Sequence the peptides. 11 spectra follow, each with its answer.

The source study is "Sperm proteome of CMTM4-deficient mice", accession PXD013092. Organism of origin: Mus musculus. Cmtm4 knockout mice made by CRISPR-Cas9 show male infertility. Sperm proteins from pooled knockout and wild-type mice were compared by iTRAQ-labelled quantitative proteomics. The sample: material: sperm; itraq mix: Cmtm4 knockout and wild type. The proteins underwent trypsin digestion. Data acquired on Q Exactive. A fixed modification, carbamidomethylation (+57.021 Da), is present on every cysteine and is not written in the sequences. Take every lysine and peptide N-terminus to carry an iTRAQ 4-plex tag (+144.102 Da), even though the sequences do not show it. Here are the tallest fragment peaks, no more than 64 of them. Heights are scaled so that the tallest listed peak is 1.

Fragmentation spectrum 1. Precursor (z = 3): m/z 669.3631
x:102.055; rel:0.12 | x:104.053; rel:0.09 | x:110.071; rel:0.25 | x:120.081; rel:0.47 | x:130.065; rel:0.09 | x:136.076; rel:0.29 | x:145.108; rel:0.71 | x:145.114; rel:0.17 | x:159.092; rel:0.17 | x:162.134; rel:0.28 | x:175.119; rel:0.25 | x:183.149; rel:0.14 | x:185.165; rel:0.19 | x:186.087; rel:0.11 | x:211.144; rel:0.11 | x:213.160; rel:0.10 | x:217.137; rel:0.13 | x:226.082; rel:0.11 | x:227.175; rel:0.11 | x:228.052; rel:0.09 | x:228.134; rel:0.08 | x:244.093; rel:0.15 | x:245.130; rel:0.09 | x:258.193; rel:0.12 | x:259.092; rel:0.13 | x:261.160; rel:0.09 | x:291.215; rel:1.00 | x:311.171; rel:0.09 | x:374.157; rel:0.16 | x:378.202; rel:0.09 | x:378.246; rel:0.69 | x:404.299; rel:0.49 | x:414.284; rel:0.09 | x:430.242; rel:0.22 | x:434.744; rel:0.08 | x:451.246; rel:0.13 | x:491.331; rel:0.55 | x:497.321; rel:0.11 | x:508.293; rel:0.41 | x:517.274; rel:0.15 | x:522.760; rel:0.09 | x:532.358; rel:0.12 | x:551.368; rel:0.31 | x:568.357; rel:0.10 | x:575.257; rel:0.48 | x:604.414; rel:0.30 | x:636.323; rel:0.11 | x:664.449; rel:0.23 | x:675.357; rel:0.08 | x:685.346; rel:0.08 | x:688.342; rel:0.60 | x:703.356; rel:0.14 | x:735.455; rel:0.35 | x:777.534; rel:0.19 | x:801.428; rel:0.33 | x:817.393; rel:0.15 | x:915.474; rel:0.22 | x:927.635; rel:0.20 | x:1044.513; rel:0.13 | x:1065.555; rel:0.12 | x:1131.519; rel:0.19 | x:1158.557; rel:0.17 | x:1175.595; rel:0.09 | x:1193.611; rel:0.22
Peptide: EWDLLNENIMLLSK
Reliability: near certain, 99%
Backbone bonds with an ion: 11 of 13; Protein: 26S proteasome non-ATPase regulatory subunit 12 (Psmd12, Q9D8W5); Position in protein: 79-92; Precursor neutral mass: 2005.067 Da
Fragment annotation: immonium E (102.055) | immonium M (104.053) | tag ion (145.108) | immonium W (159.092) | y1 (291.215) | y2 (378.246) | y3 (491.331) | b3 (575.257) | y4 (604.414) | b4 (688.342) | y5 (735.455) | b5 (801.428) | b6 (915.474) | b7 (1044.513) | b8 (1158.557)

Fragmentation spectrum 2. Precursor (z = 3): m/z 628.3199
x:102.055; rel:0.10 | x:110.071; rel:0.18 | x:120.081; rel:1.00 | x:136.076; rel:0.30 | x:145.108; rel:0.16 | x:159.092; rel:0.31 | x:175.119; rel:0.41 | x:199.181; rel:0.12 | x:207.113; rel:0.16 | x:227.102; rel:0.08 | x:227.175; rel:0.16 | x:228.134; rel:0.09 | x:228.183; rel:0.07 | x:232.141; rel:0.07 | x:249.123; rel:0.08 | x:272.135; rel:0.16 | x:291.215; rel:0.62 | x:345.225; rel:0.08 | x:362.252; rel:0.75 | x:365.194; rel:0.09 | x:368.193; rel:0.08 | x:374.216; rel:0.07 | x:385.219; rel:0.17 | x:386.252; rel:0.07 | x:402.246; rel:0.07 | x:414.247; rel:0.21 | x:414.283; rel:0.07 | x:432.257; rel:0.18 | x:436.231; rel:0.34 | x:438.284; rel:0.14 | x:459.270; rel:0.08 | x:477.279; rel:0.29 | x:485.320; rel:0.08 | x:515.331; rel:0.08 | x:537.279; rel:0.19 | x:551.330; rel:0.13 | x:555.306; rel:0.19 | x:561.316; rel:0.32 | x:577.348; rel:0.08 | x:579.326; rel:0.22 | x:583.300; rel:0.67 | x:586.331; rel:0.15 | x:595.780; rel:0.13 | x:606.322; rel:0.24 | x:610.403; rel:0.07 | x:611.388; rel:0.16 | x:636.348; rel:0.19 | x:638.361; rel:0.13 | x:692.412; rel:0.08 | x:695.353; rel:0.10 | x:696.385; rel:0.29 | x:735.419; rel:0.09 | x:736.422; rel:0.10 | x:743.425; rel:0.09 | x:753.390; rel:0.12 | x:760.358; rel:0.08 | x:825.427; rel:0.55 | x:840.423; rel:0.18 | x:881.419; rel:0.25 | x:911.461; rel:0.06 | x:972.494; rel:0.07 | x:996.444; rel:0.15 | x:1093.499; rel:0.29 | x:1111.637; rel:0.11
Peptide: GYAFIEFASFEDAK
Reliability: near certain, 99%
Backbone bonds with an ion: 12 of 13; Protein: Nucleolin (Ncl, P09405); Position in protein: 525-538; Precursor neutral mass: 1881.938 Da
Fragment annotation: immonium E (102.055) | immonium F (120.081) | immonium Y (136.076) | tag ion (145.108) | y1 (291.215) | y2-NH3 (345.225) | y2 (362.252) | b2 (365.194) | y5-H2O^2 (368.193) | b3 (436.231) | y3-H2O (459.270) | y3 (477.279) | a4 (555.306) | b4 (583.300) | y4 (606.322) | b5 (696.385) | y5 (753.390) | b6 (825.427) | y6 (840.423) | y7 (911.461) | b7 (972.494)

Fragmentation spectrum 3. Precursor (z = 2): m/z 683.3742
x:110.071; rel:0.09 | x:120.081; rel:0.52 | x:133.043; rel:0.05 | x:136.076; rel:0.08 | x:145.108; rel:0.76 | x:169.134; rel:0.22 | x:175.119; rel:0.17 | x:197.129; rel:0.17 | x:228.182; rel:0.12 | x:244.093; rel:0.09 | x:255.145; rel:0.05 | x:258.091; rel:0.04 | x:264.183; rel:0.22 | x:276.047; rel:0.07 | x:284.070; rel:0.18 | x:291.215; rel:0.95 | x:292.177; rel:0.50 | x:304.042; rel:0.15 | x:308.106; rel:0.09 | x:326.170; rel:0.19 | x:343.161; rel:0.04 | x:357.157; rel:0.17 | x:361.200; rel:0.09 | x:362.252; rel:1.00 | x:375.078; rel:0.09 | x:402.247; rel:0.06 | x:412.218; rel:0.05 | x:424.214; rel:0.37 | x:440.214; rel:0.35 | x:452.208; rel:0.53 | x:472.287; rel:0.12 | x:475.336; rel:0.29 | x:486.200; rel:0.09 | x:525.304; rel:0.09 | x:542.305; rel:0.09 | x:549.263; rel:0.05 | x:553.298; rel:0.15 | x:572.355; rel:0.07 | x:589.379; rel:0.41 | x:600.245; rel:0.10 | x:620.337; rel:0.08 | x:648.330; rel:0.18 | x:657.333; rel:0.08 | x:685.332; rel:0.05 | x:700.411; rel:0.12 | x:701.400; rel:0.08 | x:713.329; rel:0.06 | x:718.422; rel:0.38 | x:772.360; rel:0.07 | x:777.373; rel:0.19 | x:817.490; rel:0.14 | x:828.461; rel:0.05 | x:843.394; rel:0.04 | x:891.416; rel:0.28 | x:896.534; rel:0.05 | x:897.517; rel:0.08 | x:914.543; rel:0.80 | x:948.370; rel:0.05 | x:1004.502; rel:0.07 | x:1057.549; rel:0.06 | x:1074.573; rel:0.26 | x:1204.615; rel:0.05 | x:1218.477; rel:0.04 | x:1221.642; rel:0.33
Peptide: FCPVENIAK
Reliability: near certain, 99%
Backbone bonds with an ion: 8 of 8; Protein: Mitochondrial-processing peptidase subunit alpha (Pmpca, Q9DC61); Position in protein: 223-231; Precursor neutral mass: 1364.734 Da
Fragment annotation: immonium F (120.081) | immonium C(cam) (133.043) | tag ion (145.108) | internal PV-CO (169.134) | internal PV (197.129) | internal EN (244.093) | internal CP (258.091) | a1 (264.183) | y1 (291.215) | b1 (292.177) | internal PVE (326.170) | internal VEN (343.161) | internal CPV (357.157) | y2 (362.252) | a2 (424.214) | internal PVEN (440.214) | b2 (452.208) | y3 (475.336) | internal CPVE (486.200) | b3 (549.263) | internal PVENI (553.298) | y4-NH3 (572.355) | y4 (589.379) | a4 (620.337) | b4 (648.330) | y5-H2O (700.411) | y5-NH3 (701.400) | y5 (718.422) | b5 (777.373) | y6 (817.490) | b6 (891.416) | y7-H2O (896.534) | y7-NH3 (897.517) | y7 (914.543) | b7 (1004.502) | y8-NH3 (1057.549) | y8 (1074.573)

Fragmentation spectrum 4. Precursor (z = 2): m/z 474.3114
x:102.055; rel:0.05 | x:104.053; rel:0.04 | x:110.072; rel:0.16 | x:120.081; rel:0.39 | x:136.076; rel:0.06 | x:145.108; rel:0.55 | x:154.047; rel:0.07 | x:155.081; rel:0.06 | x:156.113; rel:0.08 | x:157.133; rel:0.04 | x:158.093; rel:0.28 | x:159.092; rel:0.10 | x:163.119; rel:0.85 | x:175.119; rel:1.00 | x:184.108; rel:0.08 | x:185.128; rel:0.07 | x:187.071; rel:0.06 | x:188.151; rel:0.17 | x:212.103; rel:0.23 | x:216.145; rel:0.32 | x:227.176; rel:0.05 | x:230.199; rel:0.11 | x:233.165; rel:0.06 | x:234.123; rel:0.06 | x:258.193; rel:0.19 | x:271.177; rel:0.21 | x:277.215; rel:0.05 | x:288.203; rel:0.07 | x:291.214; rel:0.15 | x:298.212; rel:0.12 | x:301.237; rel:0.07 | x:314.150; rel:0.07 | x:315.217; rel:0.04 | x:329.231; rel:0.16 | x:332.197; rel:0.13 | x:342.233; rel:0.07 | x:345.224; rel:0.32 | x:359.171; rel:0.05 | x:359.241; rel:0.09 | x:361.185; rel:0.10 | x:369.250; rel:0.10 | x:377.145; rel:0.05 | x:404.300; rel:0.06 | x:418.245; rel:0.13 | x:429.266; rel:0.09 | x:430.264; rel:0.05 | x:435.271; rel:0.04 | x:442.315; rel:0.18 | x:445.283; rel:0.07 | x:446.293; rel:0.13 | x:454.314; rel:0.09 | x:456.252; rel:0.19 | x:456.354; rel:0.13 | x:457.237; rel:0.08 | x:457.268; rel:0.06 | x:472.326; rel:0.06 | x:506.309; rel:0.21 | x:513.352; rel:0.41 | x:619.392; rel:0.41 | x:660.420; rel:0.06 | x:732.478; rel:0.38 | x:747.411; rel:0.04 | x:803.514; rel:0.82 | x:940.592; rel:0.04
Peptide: AILAFLR
Reliability: near certain, 99%
Backbone bonds with an ion: 6 of 6; Protein: Family with sequence similarity 186, member A (Fam186a, K3W4Q5); Position in protein: 566-572; Precursor neutral mass: 946.608 Da
Fragment annotation: immonium F (120.081) | tag ion (145.108) | internal LA-CO (157.133) | y1-NH3 (158.093) | y1 (175.119) | internal LA (185.128) | a1 (188.151) | b1 (216.145) | internal IL (227.176) | y2-NH3 (271.177) | y2 (288.203) | internal ILA (298.212) | a2 (301.237) | b2 (329.231) | internal LAF (332.197) | y3-NH3 (418.245) | y3 (435.271) | b3 (442.315) | internal ILAF (445.283) | y4 (506.309) | b4 (513.352) | y5 (619.392) | b5 (660.420) | y6 (732.478)

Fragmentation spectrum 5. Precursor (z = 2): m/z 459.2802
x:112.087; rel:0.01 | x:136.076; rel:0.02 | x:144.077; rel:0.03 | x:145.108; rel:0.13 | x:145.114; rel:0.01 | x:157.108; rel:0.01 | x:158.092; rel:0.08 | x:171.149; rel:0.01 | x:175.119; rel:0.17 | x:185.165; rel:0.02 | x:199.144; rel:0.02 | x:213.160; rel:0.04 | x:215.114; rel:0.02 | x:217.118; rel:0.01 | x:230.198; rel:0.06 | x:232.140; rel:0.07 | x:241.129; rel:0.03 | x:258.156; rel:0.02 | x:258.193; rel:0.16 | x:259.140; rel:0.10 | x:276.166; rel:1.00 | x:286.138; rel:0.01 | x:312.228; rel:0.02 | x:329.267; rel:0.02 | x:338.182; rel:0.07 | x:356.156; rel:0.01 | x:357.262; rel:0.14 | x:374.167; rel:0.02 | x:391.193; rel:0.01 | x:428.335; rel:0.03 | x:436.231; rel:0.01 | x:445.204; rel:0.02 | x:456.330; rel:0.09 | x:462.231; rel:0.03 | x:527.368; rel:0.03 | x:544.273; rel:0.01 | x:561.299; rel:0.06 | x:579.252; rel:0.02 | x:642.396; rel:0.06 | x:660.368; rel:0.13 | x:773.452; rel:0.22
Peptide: LVVADTR
Reliability: near certain, 99%
Backbone bonds with an ion: 6 of 6; Precursor neutral mass: 916.546 Da
Fragment annotation: immonium R-NH3 (112.087) | tag ion (145.108) | y1-H2O (157.108) | y1-NH3 (158.092) | internal VV-CO (171.149) | y1 (175.119) | internal VV (199.144) | a1 (230.198) | y2-H2O (258.156) | b1 (258.193) | y2-NH3 (259.140) | y2 (276.166) | internal VAD (286.138) | a2 (329.267) | b2 (357.262) | y3-NH3 (374.167) | y3 (391.193) | a3 (428.335) | y4-NH3 (445.204) | b3 (456.330) | y4 (462.231) | b4 (527.368) | y5-NH3 (544.273) | y5 (561.299) | b5 (642.396) | y6 (660.368)

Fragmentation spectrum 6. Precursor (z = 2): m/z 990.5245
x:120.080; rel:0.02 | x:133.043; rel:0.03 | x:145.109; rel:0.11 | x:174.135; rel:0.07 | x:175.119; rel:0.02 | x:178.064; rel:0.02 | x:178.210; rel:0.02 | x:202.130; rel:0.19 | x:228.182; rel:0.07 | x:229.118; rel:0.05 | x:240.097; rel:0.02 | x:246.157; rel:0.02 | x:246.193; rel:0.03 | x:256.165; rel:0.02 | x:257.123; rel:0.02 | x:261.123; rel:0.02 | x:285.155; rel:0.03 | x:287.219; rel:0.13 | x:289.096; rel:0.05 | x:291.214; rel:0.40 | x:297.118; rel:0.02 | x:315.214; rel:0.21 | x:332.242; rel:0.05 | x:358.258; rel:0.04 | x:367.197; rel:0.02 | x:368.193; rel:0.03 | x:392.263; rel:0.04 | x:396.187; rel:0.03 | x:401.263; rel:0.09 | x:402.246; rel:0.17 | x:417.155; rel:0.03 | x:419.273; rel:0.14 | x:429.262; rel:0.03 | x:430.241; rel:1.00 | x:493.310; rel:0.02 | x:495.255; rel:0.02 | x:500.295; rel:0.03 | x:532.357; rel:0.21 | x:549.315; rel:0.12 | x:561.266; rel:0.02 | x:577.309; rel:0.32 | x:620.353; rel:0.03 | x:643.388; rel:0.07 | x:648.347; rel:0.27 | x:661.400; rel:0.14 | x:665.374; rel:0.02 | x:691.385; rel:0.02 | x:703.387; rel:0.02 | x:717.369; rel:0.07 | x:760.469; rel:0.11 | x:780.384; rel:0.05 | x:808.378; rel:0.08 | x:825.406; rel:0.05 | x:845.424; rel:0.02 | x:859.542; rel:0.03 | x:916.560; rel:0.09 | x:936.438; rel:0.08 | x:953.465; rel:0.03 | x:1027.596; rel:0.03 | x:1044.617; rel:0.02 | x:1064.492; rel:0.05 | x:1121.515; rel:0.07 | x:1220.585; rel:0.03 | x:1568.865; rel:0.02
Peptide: GLDFACQQGVVELQK
Reliability: near certain, 99%
Backbone bonds with an ion: 14 of 14; Protein: Bactericidal permeability-increasing protein (Bpi, Q67E05); Position in protein: 40-54; Precursor neutral mass: 1979.034 Da
Fragment annotation: immonium F (120.080) | immonium C(cam) (133.043) | tag ion (145.109) | a1 (174.135) | b1 (202.130) | internal LD (229.118) | internal GVV (256.165) | internal QQ (257.123) | internal QGV (285.155) | a2 (287.219) | internal CQ (289.096) | y1 (291.214) | b2 (315.214) | y2-H2O (401.263) | a3 (402.246) | internal CQQ (417.155) | y2 (419.273) | b3 (430.241) | y3 (532.357) | a4 (549.315) | b4 (577.309) | a5 (620.353) | y4-H2O (643.388) | b5 (648.347) | y4 (661.400) | y5 (760.469) | a6 (780.384) | b6 (808.378) | y6 (859.542) | y7 (916.560) | b7 (936.438) | y8-NH3 (1027.596) | y8 (1044.617) | b8 (1064.492) | b9 (1121.515) | b10 (1220.585)

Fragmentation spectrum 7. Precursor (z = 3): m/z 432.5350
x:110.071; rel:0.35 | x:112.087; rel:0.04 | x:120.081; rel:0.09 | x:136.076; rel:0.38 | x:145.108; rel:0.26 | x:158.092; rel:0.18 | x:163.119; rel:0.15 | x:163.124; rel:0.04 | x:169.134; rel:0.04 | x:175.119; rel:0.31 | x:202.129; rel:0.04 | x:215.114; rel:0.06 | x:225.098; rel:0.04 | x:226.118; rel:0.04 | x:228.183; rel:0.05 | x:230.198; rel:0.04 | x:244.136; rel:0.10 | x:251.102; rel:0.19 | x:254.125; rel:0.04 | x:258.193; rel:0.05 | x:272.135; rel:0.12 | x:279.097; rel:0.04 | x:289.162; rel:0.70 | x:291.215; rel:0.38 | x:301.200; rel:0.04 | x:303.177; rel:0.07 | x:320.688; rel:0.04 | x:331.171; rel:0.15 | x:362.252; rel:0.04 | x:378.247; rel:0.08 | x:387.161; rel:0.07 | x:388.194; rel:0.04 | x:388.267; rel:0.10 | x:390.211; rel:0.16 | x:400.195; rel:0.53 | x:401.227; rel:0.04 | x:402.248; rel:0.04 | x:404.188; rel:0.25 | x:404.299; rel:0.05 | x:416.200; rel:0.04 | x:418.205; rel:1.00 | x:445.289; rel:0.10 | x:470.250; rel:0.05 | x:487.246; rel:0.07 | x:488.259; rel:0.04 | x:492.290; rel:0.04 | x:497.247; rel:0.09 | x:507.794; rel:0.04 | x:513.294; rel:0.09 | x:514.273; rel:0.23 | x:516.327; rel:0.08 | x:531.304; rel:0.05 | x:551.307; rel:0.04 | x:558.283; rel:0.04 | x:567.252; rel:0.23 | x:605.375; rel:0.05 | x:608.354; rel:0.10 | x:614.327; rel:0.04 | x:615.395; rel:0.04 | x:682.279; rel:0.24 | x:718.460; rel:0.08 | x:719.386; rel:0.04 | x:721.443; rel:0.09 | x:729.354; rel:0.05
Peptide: GESPVDYDGGR
Reliability: near certain, 99%
Backbone bonds with an ion: 8 of 10; Protein: Protein disulfide-isomerase A6 (Pdia6, Q922R8); Position in protein: 246-256; Precursor neutral mass: 1294.583 Da
Fragment annotation: immonium R-NH3 (112.087) | immonium Y (136.076) | tag ion (145.108) | y1-NH3 (158.092) | y1 (175.119) | b1 (202.129) | y2-NH3 (215.114) | internal DY-CO (251.102) | y3-NH3 (272.135) | internal DY (279.097) | y3 (289.162) | a2 (303.177) | b2 (331.171) | y4-NH3 (387.161) | a3 (390.211) | b3-H2O (400.195) | y4 (404.188) | b3 (418.205) | b4-H2O (497.247) | y5 (567.252) | b5 (614.327) | y6 (682.279) | b6 (729.354)

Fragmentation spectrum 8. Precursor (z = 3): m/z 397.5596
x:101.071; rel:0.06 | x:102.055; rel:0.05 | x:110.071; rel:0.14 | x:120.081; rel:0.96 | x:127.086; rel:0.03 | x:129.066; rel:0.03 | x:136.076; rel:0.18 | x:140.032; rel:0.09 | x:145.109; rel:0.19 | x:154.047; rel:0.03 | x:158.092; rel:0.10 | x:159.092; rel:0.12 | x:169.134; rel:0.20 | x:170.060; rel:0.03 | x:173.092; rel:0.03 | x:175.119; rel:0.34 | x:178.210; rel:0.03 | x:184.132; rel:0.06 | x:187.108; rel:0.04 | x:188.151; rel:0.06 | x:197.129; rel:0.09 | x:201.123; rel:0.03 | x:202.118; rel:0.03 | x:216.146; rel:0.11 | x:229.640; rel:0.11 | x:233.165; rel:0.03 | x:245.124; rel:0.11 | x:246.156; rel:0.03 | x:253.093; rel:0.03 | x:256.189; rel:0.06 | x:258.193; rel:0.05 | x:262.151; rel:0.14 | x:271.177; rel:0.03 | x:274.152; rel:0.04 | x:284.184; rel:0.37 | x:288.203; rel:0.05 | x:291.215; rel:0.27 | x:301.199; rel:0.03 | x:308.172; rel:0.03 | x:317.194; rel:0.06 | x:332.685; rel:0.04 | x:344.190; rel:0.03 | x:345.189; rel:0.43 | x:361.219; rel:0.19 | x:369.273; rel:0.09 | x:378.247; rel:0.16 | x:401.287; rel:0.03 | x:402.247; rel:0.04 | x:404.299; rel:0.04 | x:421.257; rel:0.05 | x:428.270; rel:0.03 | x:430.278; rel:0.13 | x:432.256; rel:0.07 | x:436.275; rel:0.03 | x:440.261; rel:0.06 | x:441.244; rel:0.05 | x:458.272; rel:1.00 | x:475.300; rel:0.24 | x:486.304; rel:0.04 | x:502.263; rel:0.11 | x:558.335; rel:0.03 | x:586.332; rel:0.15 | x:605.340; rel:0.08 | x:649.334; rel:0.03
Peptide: AELQFPVSR
Reliability: near certain, 99%
Backbone bonds with an ion: 8 of 8; Precursor neutral mass: 1189.657 Da
Fragment annotation: immonium Q (101.071) | immonium E (102.055) | immonium F (120.081) | tag ion (145.109) | y1-NH3 (158.092) | internal PV-CO (169.134) | y1 (175.119) | internal VS (187.108) | a1 (188.151) | internal PV (197.129) | b1 (216.146) | y4^2 (229.640) | y2-NH3 (245.124) | y2 (262.151) | a2 (317.194) | y3-NH3 (344.190) | b2 (345.189) | y3 (361.219) | a3 (430.278) | b3-H2O (440.261) | y4-NH3 (441.244) | b3 (458.272) | a4 (558.335) | b4 (586.332) | y5 (605.340)

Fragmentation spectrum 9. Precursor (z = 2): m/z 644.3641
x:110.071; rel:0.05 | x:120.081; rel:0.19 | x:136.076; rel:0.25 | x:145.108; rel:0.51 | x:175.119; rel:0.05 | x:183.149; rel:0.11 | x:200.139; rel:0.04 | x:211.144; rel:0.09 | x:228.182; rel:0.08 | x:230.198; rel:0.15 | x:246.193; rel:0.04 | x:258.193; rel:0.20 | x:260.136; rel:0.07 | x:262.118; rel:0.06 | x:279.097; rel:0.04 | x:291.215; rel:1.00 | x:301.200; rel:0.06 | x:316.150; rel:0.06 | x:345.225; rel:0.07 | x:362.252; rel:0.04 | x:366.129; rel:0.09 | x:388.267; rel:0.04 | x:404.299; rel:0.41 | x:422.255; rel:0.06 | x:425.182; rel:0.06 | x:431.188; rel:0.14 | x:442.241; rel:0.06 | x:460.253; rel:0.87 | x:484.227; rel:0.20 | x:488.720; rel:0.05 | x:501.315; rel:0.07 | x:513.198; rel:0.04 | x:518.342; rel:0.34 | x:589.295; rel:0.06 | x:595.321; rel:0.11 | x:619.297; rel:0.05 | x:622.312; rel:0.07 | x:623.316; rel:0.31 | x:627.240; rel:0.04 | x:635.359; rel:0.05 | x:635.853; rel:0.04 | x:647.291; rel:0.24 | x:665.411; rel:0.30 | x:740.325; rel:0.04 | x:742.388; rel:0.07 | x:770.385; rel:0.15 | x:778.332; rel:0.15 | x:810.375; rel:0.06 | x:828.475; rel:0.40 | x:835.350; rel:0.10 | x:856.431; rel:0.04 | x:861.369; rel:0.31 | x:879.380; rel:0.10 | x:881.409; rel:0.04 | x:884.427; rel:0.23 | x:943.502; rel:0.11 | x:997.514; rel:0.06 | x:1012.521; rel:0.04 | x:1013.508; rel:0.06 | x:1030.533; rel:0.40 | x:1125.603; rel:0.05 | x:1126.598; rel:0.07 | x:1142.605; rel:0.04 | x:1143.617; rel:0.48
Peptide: LSDYFNIK
Reliability: near certain, 99%
Backbone bonds with an ion: 7 of 7; Protein: Sperm equatorial segment protein 1 (Spesp1, Q9D5A0); Position in protein: 343-350; Precursor neutral mass: 1286.714 Da
Fragment annotation: immonium F (120.081) | immonium Y (136.076) | tag ion (145.108) | a1 (230.198) | b1 (258.193) | internal FN (262.118) | internal DY (279.097) | y1 (291.215) | b2 (345.225) | internal SDY (366.129) | y2 (404.299) | internal YFN (425.182) | b3-H2O (442.241) | b3 (460.253) | y3-NH3 (501.315) | internal SDYF (513.198) | y3 (518.342) | a4 (595.321) | b4 (623.316) | parent-H2O^2 (635.359) | parent-NH3^2 (635.853) | y4 (665.411) | a5 (742.388) | b5 (770.385) | y5 (828.475) | a6 (856.431) | b6 (884.427) | y6 (943.502) | b7 (997.514) | y7-H2O (1012.521) | y7-NH3 (1013.508) | y7 (1030.533)

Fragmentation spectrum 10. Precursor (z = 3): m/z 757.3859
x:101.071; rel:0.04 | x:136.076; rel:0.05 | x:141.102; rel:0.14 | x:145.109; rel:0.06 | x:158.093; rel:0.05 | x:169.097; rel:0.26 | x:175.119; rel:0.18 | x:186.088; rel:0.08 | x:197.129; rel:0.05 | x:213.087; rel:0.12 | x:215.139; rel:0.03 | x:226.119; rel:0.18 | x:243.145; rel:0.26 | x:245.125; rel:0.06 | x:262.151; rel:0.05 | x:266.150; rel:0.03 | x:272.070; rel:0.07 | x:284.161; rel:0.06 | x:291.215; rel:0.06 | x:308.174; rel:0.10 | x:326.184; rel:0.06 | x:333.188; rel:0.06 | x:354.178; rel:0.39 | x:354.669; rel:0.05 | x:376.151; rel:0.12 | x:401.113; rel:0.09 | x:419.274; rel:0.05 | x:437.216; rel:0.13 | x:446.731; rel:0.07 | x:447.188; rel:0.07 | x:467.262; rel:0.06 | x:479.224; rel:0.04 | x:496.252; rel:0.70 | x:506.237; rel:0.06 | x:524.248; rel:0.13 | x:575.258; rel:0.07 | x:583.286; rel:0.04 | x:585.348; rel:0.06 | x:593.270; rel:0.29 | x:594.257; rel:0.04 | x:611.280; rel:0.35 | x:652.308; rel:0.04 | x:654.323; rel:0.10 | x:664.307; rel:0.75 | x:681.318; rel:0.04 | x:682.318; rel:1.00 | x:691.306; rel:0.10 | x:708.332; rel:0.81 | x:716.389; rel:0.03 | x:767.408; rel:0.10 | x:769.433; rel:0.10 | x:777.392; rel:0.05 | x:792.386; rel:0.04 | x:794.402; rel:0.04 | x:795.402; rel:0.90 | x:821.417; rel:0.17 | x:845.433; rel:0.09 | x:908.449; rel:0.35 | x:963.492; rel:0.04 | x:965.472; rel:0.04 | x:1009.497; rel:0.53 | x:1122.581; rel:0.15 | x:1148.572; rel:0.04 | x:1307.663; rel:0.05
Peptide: YESSALPAGQLTSLPDYASR
Reliability: near certain, 99%
Backbone bonds with an ion: 16 of 19; Protein: Heat shock protein 75 kDa, mitochondrial (Trap1, Q9CQN1); Position in protein: 472-491; Precursor neutral mass: 2269.136 Da
Fragment annotation: immonium Q (101.071) | immonium Y (136.076) | internal PA-CO (141.102) | tag ion (145.109) | y1-NH3 (158.093) | internal PA (169.097) | y1 (175.119) | internal GQ (186.088) | internal LT-H2O (197.129) | internal PD (213.087) | internal LT (215.139) | internal PAG (226.119) | y2-NH3 (245.125) | y2 (262.151) | b1 (308.174) | y3 (333.188) | internal PAGQ (354.178) | y6^2 (354.669) | internal PDY (376.151) | b2 (437.216) | internal PDYA (447.188) | internal PAGQL (467.262) | y4-NH3 (479.224) | y4 (496.252) | b3-H2O (506.237) | b3 (524.248) | a4 (583.286) | b4-H2O (593.270) | y5-NH3 (594.257) | b4 (611.280) | a5 (654.323) | b5-H2O (664.307) | b5 (682.318) | y6-NH3 (691.306) | y6 (708.332) | a6 (767.408) | b6-H2O (777.392) | b6 (795.402) | y7 (821.417) | y8 (908.449) | b8 (963.492) | y9 (1009.497) | y10 (1122.581) | b10 (1148.572) | y12 (1307.663)

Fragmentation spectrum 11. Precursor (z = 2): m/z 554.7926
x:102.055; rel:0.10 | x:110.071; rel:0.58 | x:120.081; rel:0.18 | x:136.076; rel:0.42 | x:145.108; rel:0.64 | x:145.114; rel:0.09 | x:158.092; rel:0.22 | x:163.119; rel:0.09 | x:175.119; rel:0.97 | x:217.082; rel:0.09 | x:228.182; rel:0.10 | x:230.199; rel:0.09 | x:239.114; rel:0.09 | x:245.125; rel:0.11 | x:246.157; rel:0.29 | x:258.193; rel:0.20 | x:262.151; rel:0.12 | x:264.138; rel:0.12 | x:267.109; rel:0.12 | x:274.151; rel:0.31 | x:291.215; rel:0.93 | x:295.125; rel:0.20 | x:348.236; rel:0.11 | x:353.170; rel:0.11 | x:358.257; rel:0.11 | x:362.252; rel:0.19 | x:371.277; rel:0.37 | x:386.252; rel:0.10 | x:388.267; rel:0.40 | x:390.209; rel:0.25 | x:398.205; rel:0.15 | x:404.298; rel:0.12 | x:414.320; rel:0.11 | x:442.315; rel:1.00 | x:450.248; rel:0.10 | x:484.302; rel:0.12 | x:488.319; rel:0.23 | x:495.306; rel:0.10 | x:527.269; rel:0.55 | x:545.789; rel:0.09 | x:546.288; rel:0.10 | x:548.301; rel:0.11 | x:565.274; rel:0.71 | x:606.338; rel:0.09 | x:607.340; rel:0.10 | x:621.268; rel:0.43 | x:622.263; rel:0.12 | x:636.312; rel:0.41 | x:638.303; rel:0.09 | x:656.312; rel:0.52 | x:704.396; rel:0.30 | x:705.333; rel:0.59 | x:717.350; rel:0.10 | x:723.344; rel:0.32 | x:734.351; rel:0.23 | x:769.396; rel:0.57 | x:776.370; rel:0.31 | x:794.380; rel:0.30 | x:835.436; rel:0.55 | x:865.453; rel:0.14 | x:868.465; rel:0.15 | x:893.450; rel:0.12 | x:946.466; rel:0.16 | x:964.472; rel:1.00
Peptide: EMSEILSR
Reliability: near certain, 99%
Backbone bonds with an ion: 6 of 7; Protein: Unconventional myosin-VI (Myo6, V9GX76); Position in protein: 1061-1068; Precursor neutral mass: 1107.571 Da
Fragment annotation: immonium E (102.055) | tag ion (145.108) | y1-NH3 (158.092) | y1 (175.119) | y2-NH3 (245.125) | a1 (246.157) | y2 (262.151) | b1 (274.151) | y4 (488.319) | parent-H2O^2 (545.789) | parent-H2O^2 M+1 (546.288) | b4 (621.268) | y6 (704.396) | b5 (734.351) | y7 (835.436)